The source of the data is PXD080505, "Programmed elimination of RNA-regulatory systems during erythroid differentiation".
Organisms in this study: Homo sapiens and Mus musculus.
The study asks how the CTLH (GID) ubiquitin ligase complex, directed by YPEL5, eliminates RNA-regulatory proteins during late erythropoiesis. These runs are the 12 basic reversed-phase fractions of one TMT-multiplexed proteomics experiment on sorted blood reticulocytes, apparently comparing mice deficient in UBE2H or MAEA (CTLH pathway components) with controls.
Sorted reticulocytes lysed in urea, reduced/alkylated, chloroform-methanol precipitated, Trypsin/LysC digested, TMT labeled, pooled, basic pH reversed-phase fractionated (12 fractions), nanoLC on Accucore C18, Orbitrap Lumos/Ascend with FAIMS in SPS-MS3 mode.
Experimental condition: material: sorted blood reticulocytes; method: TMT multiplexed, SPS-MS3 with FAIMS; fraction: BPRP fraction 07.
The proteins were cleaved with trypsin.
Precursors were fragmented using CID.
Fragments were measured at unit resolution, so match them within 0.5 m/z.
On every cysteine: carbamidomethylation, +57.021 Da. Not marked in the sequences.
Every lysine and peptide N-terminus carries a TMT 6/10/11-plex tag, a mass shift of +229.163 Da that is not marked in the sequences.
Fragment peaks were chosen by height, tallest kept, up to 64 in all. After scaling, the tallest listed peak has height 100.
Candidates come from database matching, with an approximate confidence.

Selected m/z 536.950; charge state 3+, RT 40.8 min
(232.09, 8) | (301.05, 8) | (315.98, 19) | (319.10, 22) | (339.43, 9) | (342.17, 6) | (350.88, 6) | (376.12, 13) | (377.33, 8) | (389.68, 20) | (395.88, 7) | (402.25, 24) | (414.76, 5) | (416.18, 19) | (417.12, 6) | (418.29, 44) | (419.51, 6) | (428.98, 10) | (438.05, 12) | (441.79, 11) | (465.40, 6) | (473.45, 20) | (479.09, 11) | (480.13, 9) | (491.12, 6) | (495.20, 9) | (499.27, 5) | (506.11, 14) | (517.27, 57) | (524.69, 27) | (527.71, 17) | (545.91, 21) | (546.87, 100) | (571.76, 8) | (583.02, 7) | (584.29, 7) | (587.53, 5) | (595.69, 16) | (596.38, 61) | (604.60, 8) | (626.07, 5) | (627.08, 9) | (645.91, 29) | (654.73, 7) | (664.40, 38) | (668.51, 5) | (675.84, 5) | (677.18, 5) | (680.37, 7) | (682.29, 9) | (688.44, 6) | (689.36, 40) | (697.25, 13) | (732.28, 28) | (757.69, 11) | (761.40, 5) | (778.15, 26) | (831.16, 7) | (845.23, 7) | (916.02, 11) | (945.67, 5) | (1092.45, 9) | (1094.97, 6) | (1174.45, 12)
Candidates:
  MENAGVNFVVSGR	99%
Theoretical neutral mass: 1607.8293 Da
Matched intensity: 52%
Order not shown by the fragments: M1-G5, G12-R13
Identified fragments:
(232.09, 8) <y2> | (301.05, 8) <y3-H2O> | (315.98, 19) <?> | (319.10, 22) <y3> | (339.43, 9) <?> | (342.17, 6) <?> | (350.88, 6) <?> | (376.12, 13) <?> | (377.33, 8) <?> | (389.68, 20) <y7^2+> | (395.88, 7) <?> | (402.25, 24) <?> | (414.76, 5) <?> | (416.18, 19) <b6^2+> | (417.12, 6) <?> | (418.29, 44) <y4> | (419.51, 6) <?> | (428.98, 10) <?> | (438.05, 12) <?> | (441.79, 11) <?> | (465.40, 6) <?> | (473.45, 20) <b7^2+> | (479.09, 11) <?> | (480.13, 9) <?> | (491.12, 6) <?> | (495.20, 9) <?> | (499.27, 5) <y5-H2O> | (506.11, 14) <?> | (517.27, 57) <y5> | (524.69, 27) <?> | (527.71, 17) <?> | (545.91, 21) <?> | (546.87, 100) <b8^2+> | (571.76, 8) <?> | (583.02, 7) <?> | (584.29, 7) <?> | (587.53, 5) <?> | (595.69, 16) <?> | (596.38, 61) <b9^2+> | (604.60, 8) <?> | (626.07, 5) <?> | (627.08, 9) <?> | (645.91, 29) <b10^2+> | (654.73, 7) <?> | (664.40, 38) <y6> | (668.51, 5) <?> | (675.84, 5) <?> | (677.18, 5) <?> | (680.37, 7) <b11-H2O^2+> | (682.29, 9) <?> | (688.44, 6) <?> | (689.36, 40) <b11^2+> | (697.25, 13) <?> | (732.28, 28) <b5> | (757.69, 11) <?> | (761.40, 5) <?> | (778.15, 26) <?> | (831.16, 7) <?> | (845.23, 7) <?> | (916.02, 11) <?> | (945.67, 5) <?> | (1092.45, 9) <b8> | (1094.97, 6) <?> | (1174.45, 12) <?>